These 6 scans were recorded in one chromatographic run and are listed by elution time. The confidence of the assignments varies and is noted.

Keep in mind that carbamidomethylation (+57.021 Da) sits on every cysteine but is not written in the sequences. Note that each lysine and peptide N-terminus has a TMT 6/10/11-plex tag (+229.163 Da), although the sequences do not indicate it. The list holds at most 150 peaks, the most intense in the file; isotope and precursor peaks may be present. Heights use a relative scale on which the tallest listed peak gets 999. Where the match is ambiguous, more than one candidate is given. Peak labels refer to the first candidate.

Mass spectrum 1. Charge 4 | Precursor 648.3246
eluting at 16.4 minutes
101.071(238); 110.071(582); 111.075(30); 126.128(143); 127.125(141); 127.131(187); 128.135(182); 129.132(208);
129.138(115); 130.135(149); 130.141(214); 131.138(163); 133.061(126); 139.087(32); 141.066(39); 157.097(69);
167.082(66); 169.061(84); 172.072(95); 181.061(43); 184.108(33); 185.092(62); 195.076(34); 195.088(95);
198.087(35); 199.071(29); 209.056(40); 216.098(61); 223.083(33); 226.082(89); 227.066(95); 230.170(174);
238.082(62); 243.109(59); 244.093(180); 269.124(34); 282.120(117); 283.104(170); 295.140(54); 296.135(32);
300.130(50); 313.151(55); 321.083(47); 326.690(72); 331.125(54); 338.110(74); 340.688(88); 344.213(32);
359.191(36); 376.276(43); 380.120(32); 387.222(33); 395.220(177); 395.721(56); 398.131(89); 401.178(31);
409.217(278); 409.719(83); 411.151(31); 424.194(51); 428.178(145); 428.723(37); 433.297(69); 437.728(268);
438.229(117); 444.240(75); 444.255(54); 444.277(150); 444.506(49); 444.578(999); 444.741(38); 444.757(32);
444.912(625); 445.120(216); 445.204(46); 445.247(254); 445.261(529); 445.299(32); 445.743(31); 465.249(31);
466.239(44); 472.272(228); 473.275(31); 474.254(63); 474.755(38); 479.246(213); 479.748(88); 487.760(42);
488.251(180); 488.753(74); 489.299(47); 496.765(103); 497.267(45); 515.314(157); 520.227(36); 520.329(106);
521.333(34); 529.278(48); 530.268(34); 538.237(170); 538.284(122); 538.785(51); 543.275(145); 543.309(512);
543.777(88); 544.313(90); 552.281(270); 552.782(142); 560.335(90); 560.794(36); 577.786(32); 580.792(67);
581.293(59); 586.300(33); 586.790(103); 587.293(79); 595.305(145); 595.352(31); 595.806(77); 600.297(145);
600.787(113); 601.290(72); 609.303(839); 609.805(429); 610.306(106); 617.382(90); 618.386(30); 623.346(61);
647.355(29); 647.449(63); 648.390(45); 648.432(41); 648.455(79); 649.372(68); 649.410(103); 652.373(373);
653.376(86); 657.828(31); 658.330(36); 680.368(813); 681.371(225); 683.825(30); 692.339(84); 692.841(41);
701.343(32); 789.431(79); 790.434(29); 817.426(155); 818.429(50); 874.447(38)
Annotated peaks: 376.276 -> y1 +K; 433.297 -> y2 +G; 520.329 -> y3 +S; 617.382 -> y4 +P; 623.346 -> b4; 817.426 -> b6 +HG; 409.217 -> b6++; 580.792 -> b9++ +TQN; 658.330 -> y11-H2O++; 595.352 -> a4; 789.431 -> a6; 101.071 -> Q immonium; 110.071 -> H immonium; 230.170 -> tag ion; 126.128 -> reporter; 127.125 -> reporter; 127.131 -> reporter; 128.135 -> reporter; 129.132 -> reporter; 129.138 -> reporter; 130.135 -> reporter; 130.141 -> reporter; 131.138 -> reporter; 111.075 -> H immonium isotope; 409.719 -> b6++ isotope; 521.333 -> y3 isotope; 581.293 -> b9++ isotope; 618.386 -> y4 isotope; 790.434 -> a6 isotope; 818.429 -> b6 isotope
Putative peptide: GQAHHGTQNPSQDQGNSPSGK
P(correct): 80%

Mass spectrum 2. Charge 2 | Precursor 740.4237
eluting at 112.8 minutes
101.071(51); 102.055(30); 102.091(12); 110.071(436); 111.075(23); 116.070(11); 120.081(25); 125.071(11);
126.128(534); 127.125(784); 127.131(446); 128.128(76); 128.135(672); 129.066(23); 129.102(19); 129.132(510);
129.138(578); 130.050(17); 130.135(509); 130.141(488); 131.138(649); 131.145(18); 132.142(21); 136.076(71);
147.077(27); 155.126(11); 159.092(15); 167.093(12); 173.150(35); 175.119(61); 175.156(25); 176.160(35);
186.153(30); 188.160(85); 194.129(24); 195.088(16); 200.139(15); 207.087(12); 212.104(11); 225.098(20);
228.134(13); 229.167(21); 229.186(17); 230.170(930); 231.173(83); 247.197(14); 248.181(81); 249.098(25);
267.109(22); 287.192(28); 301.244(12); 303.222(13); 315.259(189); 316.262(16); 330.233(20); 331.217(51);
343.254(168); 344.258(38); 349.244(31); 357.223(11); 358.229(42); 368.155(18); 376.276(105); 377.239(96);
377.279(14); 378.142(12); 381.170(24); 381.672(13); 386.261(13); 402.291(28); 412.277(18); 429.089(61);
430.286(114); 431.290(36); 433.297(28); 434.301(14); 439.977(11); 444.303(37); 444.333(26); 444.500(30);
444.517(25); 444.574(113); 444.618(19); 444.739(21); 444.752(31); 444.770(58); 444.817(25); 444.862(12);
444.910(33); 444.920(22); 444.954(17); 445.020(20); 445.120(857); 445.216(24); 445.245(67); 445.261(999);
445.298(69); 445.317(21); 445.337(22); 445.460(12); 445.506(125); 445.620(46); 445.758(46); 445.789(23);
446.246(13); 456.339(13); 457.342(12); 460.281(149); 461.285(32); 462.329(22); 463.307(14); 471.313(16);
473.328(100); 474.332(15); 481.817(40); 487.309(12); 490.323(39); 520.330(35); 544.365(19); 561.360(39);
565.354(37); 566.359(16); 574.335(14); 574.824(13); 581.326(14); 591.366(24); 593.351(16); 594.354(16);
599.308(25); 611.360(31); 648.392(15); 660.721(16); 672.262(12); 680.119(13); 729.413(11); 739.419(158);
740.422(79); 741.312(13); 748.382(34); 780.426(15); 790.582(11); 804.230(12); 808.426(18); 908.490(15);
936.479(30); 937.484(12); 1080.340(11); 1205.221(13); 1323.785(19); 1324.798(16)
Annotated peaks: 376.276 -> y1 +K; 473.328 -> y2 +P; 544.365 -> y3 +A; 377.239 -> b1 +F; 490.323 -> b2 +L; 561.360 -> b3 +A; 648.392 -> b4 +S; 808.426 -> b5 +C; 936.479 -> b6 +Q; 349.244 -> a1; 462.329 -> a2; 780.426 -> a5; 908.490 -> a6; 740.422 -> parent++; 101.071 -> Q immonium; 120.081 -> F immonium; 230.170 -> tag ion; 126.128 -> reporter; 127.125 -> reporter; 127.131 -> reporter; 128.128 -> reporter; 128.135 -> reporter; 129.132 -> reporter; 129.138 -> reporter; 130.135 -> reporter; 130.141 -> reporter; 131.138 -> reporter; 131.145 -> reporter; 132.142 -> reporter isotope; 231.173 -> tag ion isotope; 377.279 -> y1 isotope; 474.332 -> y2 isotope; 937.484 -> b6 isotope
Putative peptide: FLASCQAPK
P(correct): 85%
Chemical formula: C61[13C]8H112N14[15N]2O17S | Monoisotopic mass: 1478.8321 Da | Matched intensity: 54% | Termini: one end was not made by the enzyme

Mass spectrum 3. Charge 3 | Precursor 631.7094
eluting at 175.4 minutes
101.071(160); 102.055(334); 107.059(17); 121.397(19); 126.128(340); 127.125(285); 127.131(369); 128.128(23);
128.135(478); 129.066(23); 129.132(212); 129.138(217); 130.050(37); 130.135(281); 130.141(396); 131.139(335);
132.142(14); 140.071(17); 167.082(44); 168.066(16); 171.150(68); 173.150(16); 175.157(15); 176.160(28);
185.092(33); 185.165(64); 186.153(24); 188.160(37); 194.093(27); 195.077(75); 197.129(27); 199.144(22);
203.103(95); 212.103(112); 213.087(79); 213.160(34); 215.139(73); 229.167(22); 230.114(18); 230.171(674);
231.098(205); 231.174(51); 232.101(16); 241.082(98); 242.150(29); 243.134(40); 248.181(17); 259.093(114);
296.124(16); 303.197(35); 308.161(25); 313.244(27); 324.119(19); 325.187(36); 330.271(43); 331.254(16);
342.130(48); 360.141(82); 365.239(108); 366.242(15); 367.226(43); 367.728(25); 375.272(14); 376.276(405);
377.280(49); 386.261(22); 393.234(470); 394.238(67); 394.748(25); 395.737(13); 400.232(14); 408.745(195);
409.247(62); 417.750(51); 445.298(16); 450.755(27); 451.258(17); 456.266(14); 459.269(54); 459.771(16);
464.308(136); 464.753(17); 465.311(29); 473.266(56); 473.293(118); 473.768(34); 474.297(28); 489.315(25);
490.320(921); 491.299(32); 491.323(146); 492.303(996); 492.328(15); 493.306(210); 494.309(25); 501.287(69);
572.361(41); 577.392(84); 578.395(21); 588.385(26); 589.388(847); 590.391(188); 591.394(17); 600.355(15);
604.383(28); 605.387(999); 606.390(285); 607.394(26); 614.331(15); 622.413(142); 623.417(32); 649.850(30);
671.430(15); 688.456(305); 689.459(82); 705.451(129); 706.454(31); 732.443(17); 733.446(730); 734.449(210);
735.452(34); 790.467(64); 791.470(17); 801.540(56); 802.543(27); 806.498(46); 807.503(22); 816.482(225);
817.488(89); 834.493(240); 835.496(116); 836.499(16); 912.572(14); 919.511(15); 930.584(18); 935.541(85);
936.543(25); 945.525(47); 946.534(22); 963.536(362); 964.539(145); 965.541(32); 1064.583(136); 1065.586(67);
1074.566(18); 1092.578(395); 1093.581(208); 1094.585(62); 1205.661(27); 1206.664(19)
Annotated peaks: 376.276 -> y1 +K; 490.320 -> y2 +N; 589.388 -> y3 +V; 688.456 -> y4 +V; 801.540 -> y5 +L; 930.584 -> y6 +E; 393.234 -> b1 +Y; 492.303 -> b2 +V; 605.387 -> b3 +L; 733.446 -> b4 +Q; 834.493 -> b5 +T; 963.536 -> b6 +E; 1092.578 -> b7 +E; 1205.661 -> b8 +L; 473.293 -> y2-NH3; 572.361 -> y3-NH3; 671.430 -> y4-NH3; 912.572 -> y6-H2O; 816.482 -> b5-H2O; 945.525 -> b6-H2O; 1074.566 -> b7-H2O; 365.239 -> a1; 464.308 -> a2; 577.392 -> a3; 705.451 -> a4; 806.498 -> a5; 935.541 -> a6; 1064.583 -> a7; 171.150 -> internal VV-CO; 185.165 -> internal VL-CO; 199.144 -> internal VV; 203.103 -> internal TE-CO; 212.103 -> internal QT-H2O; 213.087 -> internal TE-H2O; 213.160 -> internal VL; 215.139 -> internal EL-CO; 230.114 -> internal QT; 231.098 -> internal TE; 241.082 -> internal EE-H2O; 242.150 -> internal LQ; 243.134 -> internal EL; 259.093 -> internal EE; 342.130 -> internal TEE-H2O; 360.141 -> internal TEE; 101.071 -> Q immonium; 102.055 -> E immonium; 230.171 -> tag ion; 126.128 -> reporter; 127.125 -> reporter; 127.131 -> reporter; 128.128 -> reporter; 128.135 -> reporter; 129.132 -> reporter; 129.138 -> reporter; 130.135 -> reporter; 130.141 -> reporter; 131.139 -> reporter; 132.142 -> reporter isotope; 231.174 -> tag ion isotope; 232.101 -> internal TE isotope; 366.242 -> a1 isotope; 377.280 -> y1 isotope; 394.238 -> b1 isotope; 465.311 -> a2 isotope; 474.297 -> y2-NH3 isotope; 491.323 -> y2 isotope; 492.328 -> y2 2nd isotope; 493.306 -> b2 isotope; 494.309 -> b2 2nd isotope; 578.395 -> a3 isotope; 590.391 -> y3 isotope; 591.394 -> y3 2nd isotope; 606.390 -> b3 isotope; 607.394 -> b3 2nd isotope; 689.459 -> y4 isotope; 706.454 -> a4 isotope; 734.449 -> b4 isotope; 735.452 -> b4 2nd isotope; 802.543 -> y5 isotope; 807.503 -> a5 isotope; 817.488 -> b5-H2O isotope; 835.496 -> b5 isotope; 836.499 -> b5 2nd isotope; 936.543 -> a6 isotope; 946.534 -> b6-H2O isotope; 964.539 -> b6 isotope; 965.541 -> b6 2nd isotope; 1065.586 -> a7 isotope; 1093.581 -> b7 isotope; 1094.585 -> b7 2nd isotope; 1206.664 -> b8 isotope
Putative peptide: YVLQTEELVVNK
P(correct): 99%
Chemical formula: C81[13C]8H147N17[15N]2O25 | Monoisotopic mass: 1892.1025 Da | Matched intensity: 89% | Termini: one end was not made by the enzyme

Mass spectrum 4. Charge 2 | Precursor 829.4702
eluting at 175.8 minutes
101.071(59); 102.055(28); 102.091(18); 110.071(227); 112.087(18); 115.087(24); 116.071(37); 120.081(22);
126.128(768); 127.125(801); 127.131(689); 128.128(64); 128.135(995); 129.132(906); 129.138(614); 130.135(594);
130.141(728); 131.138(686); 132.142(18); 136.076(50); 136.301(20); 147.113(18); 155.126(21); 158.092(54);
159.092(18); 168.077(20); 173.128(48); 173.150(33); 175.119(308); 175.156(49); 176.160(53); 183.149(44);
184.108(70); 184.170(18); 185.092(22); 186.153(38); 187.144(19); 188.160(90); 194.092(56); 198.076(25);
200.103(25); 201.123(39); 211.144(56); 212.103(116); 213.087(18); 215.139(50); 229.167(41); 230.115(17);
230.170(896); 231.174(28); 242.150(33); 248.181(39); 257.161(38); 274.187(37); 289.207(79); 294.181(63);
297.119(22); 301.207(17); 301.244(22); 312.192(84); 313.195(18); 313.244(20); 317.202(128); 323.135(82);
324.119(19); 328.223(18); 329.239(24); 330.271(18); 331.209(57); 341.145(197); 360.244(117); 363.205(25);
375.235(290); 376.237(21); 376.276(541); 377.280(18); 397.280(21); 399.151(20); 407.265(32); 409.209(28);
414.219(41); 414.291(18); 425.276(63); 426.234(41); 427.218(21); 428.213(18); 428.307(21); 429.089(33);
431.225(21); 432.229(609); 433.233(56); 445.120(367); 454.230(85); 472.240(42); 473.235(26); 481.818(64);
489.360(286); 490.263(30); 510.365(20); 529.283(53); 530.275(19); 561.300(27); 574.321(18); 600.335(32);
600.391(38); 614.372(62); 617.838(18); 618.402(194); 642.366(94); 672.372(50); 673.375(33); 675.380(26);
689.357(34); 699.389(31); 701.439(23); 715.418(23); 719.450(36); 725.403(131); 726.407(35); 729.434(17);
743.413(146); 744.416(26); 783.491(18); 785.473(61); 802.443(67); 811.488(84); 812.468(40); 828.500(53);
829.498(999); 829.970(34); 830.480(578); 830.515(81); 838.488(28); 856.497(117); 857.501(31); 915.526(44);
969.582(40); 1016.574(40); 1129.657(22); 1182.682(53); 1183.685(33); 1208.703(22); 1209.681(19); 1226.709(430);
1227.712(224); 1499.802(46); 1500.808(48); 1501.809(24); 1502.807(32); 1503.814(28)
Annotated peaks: 175.119 -> y1 +R; 274.187 -> y2 +V; 375.235 -> y3 +T; 490.263 -> y4 +D; 561.300 -> y5 +A; 689.357 -> y6 +Q; 802.443 -> y7 +L; 915.526 -> y8 +L; 1016.574 -> y9 +T; 1129.657 -> y10 +L; 1226.709 -> y11 +P; 317.202 -> b1 +S; 432.229 -> b2 +D; 529.283 -> b3 +P; 642.366 -> b4 +L; 743.413 -> b5 +T; 856.497 -> b6 +L; 969.582 -> b7 +L; 158.092 -> y1-NH3; 257.161 -> y2-NH3; 473.235 -> y4-NH3; 1208.703 -> y11-H2O; 1209.681 -> y11-NH3; 414.219 -> b2-H2O; 725.403 -> b5-H2O; 838.488 -> b6-H2O; 289.207 -> a1; 614.372 -> a4; 715.418 -> a5; 828.500 -> a6; 294.181 -> internal PLT-H2O; 312.192 -> internal PLT; 328.223 -> internal LTL; 425.276 -> internal PLTL; 427.218 -> internal DPLT; 428.213 -> internal LQAD; 101.071 -> Q immonium; 112.087 -> R-NH3 immonium; 230.170 -> tag ion; 126.128 -> reporter; 127.125 -> reporter; 127.131 -> reporter; 128.128 -> reporter; 128.135 -> reporter; 129.132 -> reporter; 129.138 -> reporter; 130.135 -> reporter; 130.141 -> reporter; 131.138 -> reporter; 132.142 -> reporter isotope; 231.174 -> tag ion isotope; 313.195 -> internal PLT isotope; 376.237 -> y3 isotope; 433.233 -> b2 isotope; 726.407 -> b5-H2O isotope; 744.416 -> b5 isotope; 857.501 -> b6 isotope; 1227.712 -> y11 isotope
Putative peptide: SDPLTLLQADTVR
P(correct): 99%
Chemical formula: C69[13C]4H125N18[15N]O24 | Monoisotopic mass: 1656.9249 Da | Matched intensity: 64% | Termini: one end was not made by the enzyme

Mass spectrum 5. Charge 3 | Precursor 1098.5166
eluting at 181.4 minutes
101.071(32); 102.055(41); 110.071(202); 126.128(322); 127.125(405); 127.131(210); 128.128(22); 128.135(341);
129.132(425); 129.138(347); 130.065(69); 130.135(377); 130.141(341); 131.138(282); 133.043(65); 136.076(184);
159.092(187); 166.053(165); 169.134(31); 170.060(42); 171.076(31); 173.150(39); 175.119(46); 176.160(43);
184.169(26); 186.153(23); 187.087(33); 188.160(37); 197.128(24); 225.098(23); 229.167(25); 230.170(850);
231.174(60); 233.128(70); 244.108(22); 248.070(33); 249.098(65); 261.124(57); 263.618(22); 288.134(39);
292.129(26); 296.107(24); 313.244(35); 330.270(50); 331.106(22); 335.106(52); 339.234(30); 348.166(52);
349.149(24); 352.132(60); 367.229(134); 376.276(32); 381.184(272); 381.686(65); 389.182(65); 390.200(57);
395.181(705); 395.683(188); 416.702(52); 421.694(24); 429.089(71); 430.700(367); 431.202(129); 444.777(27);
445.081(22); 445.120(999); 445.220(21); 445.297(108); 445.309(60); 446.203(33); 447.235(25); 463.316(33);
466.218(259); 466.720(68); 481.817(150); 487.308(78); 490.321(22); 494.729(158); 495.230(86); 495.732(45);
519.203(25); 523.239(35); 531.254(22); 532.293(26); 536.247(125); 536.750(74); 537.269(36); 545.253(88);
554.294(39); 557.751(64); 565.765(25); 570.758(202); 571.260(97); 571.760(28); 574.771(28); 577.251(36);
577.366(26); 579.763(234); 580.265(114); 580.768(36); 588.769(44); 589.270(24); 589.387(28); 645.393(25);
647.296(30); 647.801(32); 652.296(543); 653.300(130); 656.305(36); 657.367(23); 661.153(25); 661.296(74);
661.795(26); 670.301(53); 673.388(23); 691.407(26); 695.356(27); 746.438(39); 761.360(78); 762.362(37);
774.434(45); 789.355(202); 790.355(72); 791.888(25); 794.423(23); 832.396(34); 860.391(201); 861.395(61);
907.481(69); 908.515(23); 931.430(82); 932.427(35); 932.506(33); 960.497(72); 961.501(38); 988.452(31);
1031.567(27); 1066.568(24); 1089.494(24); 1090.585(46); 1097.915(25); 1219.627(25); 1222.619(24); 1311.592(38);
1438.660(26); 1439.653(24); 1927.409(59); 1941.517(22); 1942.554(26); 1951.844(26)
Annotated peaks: 166.053 -> y1 +M[+15.9949]; 352.132 -> y2 +W; 390.200 -> b1 +C; 537.269 -> b2 +F; 652.296 -> b3 +D; 789.355 -> b4 +H; 395.181 -> b4++; 860.391 -> b5 +A; 430.700 -> b5++; 931.430 -> b6 +A; 466.218 -> b6++; 988.452 -> b7 +G; 494.729 -> b7++; 1089.494 -> b8 +T; 545.253 -> b8++; 588.769 -> b9++ +S; 670.301 -> b10++ +Y; 1438.660 -> b11 +V; 288.134 -> y2-CH4SO; 519.203 -> y4-H2O; 1090.585 -> y7-CH4SO; 1219.627 -> y8-CH4SO; 421.694 -> b5-H2O++; 536.247 -> b8-H2O++; 579.763 -> b9-H2O++; 661.296 -> b10-H2O++; 761.360 -> a4; 832.396 -> a5; 233.128 -> internal PY-CO; 244.108 -> internal GW; 261.124 -> internal PY; 292.129 -> internal YQ; 349.149 -> internal YQG; 389.182 -> internal PYQ; 446.203 -> internal PYQG; 487.308 -> internal EK; 673.388 -> internal WEK; 746.438 -> internal KPYQ; 774.434 -> internal TWEK; 101.071 -> Q immonium; 102.055 -> E immonium; 110.071 -> H immonium; 133.043 -> C(cam) immonium; 136.076 -> Y immonium; 159.092 -> W immonium; 230.170 -> tag ion; 126.128 -> reporter; 127.125 -> reporter; 127.131 -> reporter; 128.128 -> reporter; 128.135 -> reporter; 129.132 -> reporter; 129.138 -> reporter; 130.135 -> reporter; 130.141 -> reporter; 131.138 -> reporter; 231.174 -> tag ion isotope; 395.683 -> b4++ isotope; 431.202 -> b5++ isotope; 466.720 -> b6++ isotope; 495.230 -> b7++ isotope; 495.732 -> b7++ 2nd isotope; 536.750 -> b8-H2O++ isotope; 580.265 -> b9-H2O++ isotope; 580.768 -> b9-H2O++ 2nd isotope; 589.270 -> b9++ isotope; 653.300 -> b3 isotope; 661.795 -> b10-H2O++ isotope; 762.362 -> a4 isotope; 790.355 -> b4 isotope; 861.395 -> b5 isotope; 932.427 -> b6 isotope; 1439.653 -> b11 isotope
Putative peptide: CFDHAAGTSYVVGETWEKPYQGWM[+15.9949]
P(correct): 60%
Competing matches: CFDHAAGTSYVVGETWEKPYQGW[+15.9949]M (confidence 35%)

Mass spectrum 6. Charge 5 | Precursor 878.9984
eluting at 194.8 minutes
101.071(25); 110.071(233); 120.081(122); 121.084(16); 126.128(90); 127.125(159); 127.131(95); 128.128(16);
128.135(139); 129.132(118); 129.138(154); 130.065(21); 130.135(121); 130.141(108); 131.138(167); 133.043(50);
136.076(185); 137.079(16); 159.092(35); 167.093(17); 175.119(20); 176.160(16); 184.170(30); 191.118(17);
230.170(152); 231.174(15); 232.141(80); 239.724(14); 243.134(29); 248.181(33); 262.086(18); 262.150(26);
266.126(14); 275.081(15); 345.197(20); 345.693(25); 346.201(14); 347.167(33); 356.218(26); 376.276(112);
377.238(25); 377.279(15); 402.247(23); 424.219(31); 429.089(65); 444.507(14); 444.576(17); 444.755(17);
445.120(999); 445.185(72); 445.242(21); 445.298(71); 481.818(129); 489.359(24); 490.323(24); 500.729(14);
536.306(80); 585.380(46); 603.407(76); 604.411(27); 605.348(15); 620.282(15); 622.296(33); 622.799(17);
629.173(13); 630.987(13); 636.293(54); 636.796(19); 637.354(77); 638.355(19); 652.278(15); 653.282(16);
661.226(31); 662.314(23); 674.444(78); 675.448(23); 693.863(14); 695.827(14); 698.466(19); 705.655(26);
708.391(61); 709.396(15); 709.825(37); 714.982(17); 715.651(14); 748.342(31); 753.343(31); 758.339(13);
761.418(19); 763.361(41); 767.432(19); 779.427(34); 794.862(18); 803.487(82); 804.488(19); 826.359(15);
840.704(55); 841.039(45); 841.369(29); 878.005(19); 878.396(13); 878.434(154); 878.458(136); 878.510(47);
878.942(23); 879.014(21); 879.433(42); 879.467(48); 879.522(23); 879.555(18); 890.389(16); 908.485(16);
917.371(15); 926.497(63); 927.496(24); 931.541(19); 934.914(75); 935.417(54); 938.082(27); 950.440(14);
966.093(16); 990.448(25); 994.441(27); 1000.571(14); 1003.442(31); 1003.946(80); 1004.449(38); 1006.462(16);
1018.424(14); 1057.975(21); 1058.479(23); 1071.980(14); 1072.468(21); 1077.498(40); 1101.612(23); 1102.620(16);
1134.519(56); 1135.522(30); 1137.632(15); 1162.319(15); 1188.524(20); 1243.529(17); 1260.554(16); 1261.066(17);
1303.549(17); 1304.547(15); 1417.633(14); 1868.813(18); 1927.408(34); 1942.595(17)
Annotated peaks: 376.276 -> y1 +K; 536.306 -> y2 +C; 637.354 -> y3 +T; 708.391 -> y4 +A; 779.427 -> y5 +A; 926.497 -> y6 +F; 662.314 -> b4; 763.361 -> b5 +T; 1006.462 -> b7 +WG; 1077.498 -> b8 +A; 1134.519 -> b9 +G; 636.293 -> b10++ +H; 709.825 -> b11++ +F; 753.343 -> b12++ +S; 1868.813 -> b15 +TFD; 934.914 -> b15++; 1003.442 -> b16++ +H; 1071.980 -> b17++ +H; 714.982 -> b17+++; 1260.554 -> b20++ +VYD; 840.704 -> b20+++; 345.693 -> y4-H2O++; 761.418 -> y5-H2O; 908.485 -> y6-H2O; 794.862 -> b13-H2O++; 994.441 -> b16-H2O++; 266.126 -> internal AGH; 101.071 -> Q immonium; 110.071 -> H immonium; 120.081 -> F immonium; 133.043 -> C(cam) immonium; 136.076 -> Y immonium; 159.092 -> W immonium; 230.170 -> tag ion; 126.128 -> reporter; 127.125 -> reporter; 127.131 -> reporter; 128.128 -> reporter; 128.135 -> reporter; 129.132 -> reporter; 129.138 -> reporter; 130.135 -> reporter; 130.141 -> reporter; 131.138 -> reporter; 121.084 -> F immonium isotope; 137.079 -> Y immonium isotope; 231.174 -> tag ion isotope; 377.279 -> y1 isotope; 636.796 -> b10++ isotope; 638.355 -> y3 isotope; 709.396 -> y4 isotope; 841.039 -> b20+++ isotope; 841.369 -> b20+++ 2nd isotope; 927.496 -> y6 isotope; 935.417 -> b15++ isotope; 1003.946 -> b16++ isotope; 1004.449 -> b16++ 2nd isotope; 1135.522 -> b9 isotope; 1261.066 -> b20++ isotope
Putative peptide: GQCSTWGAGHFSTFDHHVYDFSGTCN[+0.9840]YIFAATCK via the M+2 peak
P(correct): 85%
Competing matches: GQCSTWGAGHFSTFDHHVYDFSGTCNYIFAATCK via the M+3 peak (confidence 5%)
Chemical formula: C190[13C]8H276N48[15N]2O58S3 | Monoisotopic mass: 4387.9556 Da | Matched intensity: 49%

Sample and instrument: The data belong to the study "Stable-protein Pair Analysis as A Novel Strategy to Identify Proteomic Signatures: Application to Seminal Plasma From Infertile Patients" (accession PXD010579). This sample is of Homo sapiens origin. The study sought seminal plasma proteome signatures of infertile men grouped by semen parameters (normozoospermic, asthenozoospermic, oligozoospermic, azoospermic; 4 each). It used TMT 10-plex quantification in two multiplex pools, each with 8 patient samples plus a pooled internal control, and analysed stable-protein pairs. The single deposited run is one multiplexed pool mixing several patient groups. Cell-free seminal plasma; reduction with TCEP, alkylation with IAA, acetone precipitation, trypsin digestion; TMT 10-plex labelling, C18 clean-up; nano-LC C18 320 min gradient on LTQ-Orbitrap Velos, positive mode, top-50 HCD MS2. Sample details: material: seminal plasma. The proteins underwent trypsin digestion. Instrument: LTQ Orbitrap Velos (fragmentation by HCD).